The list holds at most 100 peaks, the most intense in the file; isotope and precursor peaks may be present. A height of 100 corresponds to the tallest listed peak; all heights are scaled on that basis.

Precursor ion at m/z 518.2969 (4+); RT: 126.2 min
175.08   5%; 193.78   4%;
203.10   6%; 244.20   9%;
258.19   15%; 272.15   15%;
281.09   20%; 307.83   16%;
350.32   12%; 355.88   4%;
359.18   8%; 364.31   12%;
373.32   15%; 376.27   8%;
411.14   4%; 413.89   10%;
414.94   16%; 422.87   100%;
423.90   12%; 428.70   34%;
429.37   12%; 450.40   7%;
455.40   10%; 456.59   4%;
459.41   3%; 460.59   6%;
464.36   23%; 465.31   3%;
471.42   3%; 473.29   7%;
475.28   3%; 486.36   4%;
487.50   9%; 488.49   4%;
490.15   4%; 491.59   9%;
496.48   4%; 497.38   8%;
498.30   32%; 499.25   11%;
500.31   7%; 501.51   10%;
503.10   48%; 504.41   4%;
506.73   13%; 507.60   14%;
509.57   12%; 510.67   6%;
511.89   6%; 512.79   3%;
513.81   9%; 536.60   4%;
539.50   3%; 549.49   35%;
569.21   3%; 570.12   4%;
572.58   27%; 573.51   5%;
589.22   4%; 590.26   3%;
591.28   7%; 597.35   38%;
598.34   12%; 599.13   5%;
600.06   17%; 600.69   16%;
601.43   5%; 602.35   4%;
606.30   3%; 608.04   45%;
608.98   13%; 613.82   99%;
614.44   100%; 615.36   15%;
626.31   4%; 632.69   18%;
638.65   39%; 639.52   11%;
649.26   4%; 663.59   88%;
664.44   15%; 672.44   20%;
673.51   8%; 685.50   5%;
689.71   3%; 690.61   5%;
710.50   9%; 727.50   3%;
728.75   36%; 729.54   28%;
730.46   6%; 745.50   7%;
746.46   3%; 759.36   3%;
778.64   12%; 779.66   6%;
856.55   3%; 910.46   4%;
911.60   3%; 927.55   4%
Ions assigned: 175.08 (y(1)) | 272.15 (y(2)) | 745.50 (y(6)) | 373.32 (y(6)²⁺) | 422.87 (y(7)²⁺) | 572.58 (y(10)²⁺) | 608.04 (y(11)²⁺) | 672.44 (y(12)²⁺) | 364.31 (b(4)²⁺) | 856.55 (b(5)) | 927.55 (b(6)) | 464.36 (b(6)²⁺) | 549.49 (b(8)²⁺) | 613.82 (b(9)²⁺) | 663.59 (b(10)²⁺) | 600.69 (b(14)³⁺) | 710.50 (b(4)-NH3) | 258.19 (b(2)²⁺ or y(4)²⁺) | 307.83 (b(3)²⁺ or y(5)²⁺) | 428.70 (b(5)²⁺ or y(3)) | 487.50 (y(8)²⁺ or a(2)) | 497.38 (b(2)-H2O or y(4)-H2O) | 498.30 (b(2)-NH3 or y(4)-NH3) | 597.35 (b(3)-NH3 or y(5)-NH3) | 614.44 (y(5) or b(3)) | 728.75 (y(13)²⁺ or b(11)²⁺) | 778.64 (y(14)²⁺ or b(12)²⁺) | 746.46 (y(6) M+1)
Peptide call: [+229.1629]-REVLEALGEVMVSRPR (99%)
Modified residues: a TMT 6/10/11-plex tag on the N-terminus | Formula: C86[13C]4H157N26[15N]O26S | Calculated monoisotopic mass: 2069.1618 Da | Precursor error: -1.6 ppm | Intensity explained: 58% | From protein: ATP-binding cassette sub-family F member 1 (ABCF1, Q8NE71) | Residues: 829-844

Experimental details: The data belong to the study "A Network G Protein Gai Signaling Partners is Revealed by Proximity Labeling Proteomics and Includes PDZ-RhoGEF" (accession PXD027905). Taxon: Homo sapiens. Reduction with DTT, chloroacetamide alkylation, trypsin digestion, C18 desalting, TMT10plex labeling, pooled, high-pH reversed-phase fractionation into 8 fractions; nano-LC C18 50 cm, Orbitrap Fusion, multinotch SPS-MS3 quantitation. Proteins were subjected to digestion with trypsin. Data were collected with CID fragmentation on Orbitrap Fusion. The fragment scans are low resolution (about ±0.5 m/z).